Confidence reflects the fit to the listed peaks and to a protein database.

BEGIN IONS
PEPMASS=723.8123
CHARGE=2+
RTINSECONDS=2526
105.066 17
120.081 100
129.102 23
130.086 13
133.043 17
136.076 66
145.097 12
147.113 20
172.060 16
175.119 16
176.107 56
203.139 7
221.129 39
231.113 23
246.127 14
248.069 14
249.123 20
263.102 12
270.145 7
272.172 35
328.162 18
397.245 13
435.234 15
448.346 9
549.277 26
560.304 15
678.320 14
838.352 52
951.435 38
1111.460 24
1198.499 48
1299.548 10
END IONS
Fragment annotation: 175.119 y1 | 272.172 y2 | 435.234 y3 | 549.277 y4 | 678.320 y5 | 838.352 y6 | 951.435 y7 | 1111.460 y8 | 1198.499 y9 | 1299.548 y10 | 249.123 b2 | 231.113 b2-H2O | 221.129 a2 | 248.069 internal SC[Carbamidomethyl] | 120.081 immonium F | 133.043 immonium C(cam) | 136.076 immonium Y
Plausible peptides: {"FTSC[Carbamidomethyl]LC[Carbamidomethyl]ENYPR": 0.99}
Mods: carbamidomethylation on C4 and carbamidomethylation on C6; Molecular formula: C61H91N17O20S2; Calculated monoisotopic mass: 1445.6068 Da; Share of listed intensity explained: 69%; Bonds covered: 10 of 10; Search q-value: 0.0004; Protein: Prolactin-inducible protein homolog (PIP, F6V6R7); Position in protein: 86-96; Stretches of unproven order: none

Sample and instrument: The biological source of the sample is Equus caballus. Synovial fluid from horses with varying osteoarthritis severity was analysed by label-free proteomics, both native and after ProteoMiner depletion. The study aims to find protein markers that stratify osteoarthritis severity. Recorded for this sample: material: synovial fluid; extract: ProteoMiner depleted. Digested with trypsin. The mass spectrometer used for acquisition was Q Exactive.